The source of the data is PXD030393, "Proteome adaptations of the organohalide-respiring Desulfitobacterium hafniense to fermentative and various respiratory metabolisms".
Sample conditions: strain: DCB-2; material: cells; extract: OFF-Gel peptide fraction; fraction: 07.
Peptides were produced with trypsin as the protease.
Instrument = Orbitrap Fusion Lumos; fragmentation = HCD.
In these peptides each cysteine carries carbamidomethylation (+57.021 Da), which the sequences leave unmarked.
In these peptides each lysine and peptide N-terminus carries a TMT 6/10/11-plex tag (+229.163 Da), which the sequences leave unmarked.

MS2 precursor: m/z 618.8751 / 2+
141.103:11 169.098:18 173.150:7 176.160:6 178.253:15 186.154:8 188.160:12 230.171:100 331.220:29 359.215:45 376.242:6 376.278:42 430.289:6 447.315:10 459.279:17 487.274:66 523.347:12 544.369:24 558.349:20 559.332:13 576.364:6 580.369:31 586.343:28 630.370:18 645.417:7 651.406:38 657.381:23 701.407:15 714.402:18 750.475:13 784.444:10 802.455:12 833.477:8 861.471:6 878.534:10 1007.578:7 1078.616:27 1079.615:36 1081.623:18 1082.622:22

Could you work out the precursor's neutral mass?
It comes to 1235.736 Da, via (m/z − 1.00728) × 2.

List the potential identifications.
EQVAGFK
Chance of being right: 0.99

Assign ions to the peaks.
tag ion 230.171
b2 487.274
b1 359.215
y1 376.278
y4 651.406
y3 580.369
a1 331.220
b3 586.343
b4 657.381
a3 558.349
b5 714.402
a2 459.279
y5 750.475
y2 523.347
y6 878.534
a6 833.477
b6 861.471